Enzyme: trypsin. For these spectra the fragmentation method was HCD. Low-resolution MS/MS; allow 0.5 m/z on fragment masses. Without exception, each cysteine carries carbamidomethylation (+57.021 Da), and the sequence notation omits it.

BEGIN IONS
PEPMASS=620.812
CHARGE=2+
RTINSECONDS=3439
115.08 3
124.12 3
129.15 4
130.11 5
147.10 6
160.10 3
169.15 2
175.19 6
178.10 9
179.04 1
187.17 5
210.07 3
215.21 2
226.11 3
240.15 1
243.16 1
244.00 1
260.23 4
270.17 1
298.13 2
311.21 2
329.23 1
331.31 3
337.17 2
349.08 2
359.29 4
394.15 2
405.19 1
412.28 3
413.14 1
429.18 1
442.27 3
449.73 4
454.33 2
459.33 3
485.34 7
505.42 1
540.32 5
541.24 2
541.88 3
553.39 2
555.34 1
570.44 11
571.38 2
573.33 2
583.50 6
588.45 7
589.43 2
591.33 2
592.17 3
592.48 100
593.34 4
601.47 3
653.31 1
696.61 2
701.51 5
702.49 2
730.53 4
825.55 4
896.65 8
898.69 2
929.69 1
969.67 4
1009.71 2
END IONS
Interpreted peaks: y1 +K 147.10; y2 +L 260.23; y3 +A 331.31; y4 +Q 459.33; y5 +E 588.45; y6 +I 701.51; b2 +[Gln->pyro-Glu]-QG 169.15; b3 +E 298.13; b4 +N 412.28; b5 +Q 540.32; b6 +I 653.31; y1-H2O 129.15; y1-NH3 130.11; y4-NH3 442.27; y5-H2O 570.44; b5 13C 541.24; y5 13C 589.43; y6 13C 702.49
Candidate: [Gln->pyro-Glu]-QGENQIEQALK
Confidence: 99%
PTMs: cyclisation to pyroglutamate on the N-terminus
Elemental formula: C52H85N15O20
Calculated monoisotopic mass: 1239.6095 Da
Bond coverage: 9 of 10
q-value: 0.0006
Residues whose order the peaks leave open: Q1-G2